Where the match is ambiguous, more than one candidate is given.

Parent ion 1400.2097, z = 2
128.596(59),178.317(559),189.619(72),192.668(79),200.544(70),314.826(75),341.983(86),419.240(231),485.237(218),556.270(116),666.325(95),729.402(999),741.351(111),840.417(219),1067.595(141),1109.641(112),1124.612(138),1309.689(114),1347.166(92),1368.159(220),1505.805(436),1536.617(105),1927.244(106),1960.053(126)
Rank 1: EAAAAAAQGVGPDGQPVNAGPQIPNVPFR
Conf.: probable
Mods: none
Molecular formula: C122H191N37O39
Error: -1.8 ppm
Matched intensity: 62%
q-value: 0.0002
Order taken from the database: E1-A6, Q8-G9, G11-Q15, P16-V17, N18-A19, P21-I23, P24-V26, P27-R29
Ion assignments: 729.40 -> y6; 1505.81 -> y14; 419.24 -> y3; 840.42 -> b10; 485.24 -> b6; 1067.60 -> y9; 1124.61 -> y10; 556.27 -> b7; 1309.69 -> y12; 741.35 -> b9; 666.33 -> b8-H2O

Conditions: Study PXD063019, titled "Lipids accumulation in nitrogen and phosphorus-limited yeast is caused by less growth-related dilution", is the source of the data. Species listed for the study: Yarrowia lipolytica and Rhodotorula toruloides. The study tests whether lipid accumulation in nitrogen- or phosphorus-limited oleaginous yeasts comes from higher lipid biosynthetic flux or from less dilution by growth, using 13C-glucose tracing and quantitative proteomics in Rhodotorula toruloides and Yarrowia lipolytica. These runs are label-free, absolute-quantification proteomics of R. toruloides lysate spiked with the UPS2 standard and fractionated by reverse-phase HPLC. Recorded for this sample: strain: IFO0880; material: cells; method: label-free data-dependent acquisition, Orbitrap Fusion Lumos. Proteins were subjected to digestion with trypsin. Ion dissociation was performed by HCD.